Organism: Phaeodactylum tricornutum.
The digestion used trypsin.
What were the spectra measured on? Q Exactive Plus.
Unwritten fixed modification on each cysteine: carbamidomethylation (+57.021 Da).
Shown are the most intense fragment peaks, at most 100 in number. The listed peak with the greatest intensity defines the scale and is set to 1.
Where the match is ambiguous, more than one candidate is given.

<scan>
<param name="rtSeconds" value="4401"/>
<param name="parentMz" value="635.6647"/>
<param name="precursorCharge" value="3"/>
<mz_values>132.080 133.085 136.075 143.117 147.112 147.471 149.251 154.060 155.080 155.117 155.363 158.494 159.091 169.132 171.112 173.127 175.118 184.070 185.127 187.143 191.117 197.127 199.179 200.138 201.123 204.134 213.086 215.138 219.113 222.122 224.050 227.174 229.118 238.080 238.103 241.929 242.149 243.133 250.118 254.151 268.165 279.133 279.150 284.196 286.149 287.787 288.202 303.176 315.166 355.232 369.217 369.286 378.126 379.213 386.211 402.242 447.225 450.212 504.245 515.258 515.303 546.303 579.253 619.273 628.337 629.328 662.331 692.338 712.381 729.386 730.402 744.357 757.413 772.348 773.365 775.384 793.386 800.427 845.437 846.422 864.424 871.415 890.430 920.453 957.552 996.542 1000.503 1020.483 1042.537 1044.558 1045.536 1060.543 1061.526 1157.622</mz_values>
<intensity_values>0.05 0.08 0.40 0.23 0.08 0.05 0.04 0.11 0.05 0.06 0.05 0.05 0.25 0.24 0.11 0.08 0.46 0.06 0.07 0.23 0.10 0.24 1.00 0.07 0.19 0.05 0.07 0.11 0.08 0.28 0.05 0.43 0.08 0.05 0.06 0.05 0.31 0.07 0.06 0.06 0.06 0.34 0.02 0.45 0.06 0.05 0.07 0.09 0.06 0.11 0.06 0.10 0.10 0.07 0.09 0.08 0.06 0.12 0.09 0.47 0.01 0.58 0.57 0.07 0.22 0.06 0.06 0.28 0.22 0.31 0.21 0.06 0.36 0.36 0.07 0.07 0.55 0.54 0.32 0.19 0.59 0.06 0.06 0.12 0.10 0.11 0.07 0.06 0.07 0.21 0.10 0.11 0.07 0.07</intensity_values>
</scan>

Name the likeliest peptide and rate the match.
#1 LIGLAFDDPVATLEM[Oxidation]QR - very high

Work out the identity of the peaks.
y1 at 175.118, a2 at 199.179, b2 at 227.174, int(GLA) at 242.149, int(PVA) at 268.165, b3 at 284.196, y2-NH3 at 286.149, y2 at 303.176, int(IGLA) at 355.232, int(FDD) at 378.126, y3-CH4SO at 386.211, int(LAFD) at 447.225, y3 at 450.212, y4-CH4SO at 515.258, y4 at 579.253, y5-CH4SO at 628.337, y5 at 692.338, y6-CH4SO at 729.386, y6 at 793.386, y7-CH4SO at 800.427, b8 at 845.437, y7 at 864.424, y9-CH4SO at 996.542, y9-H2O at 1042.537, y9 at 1060.543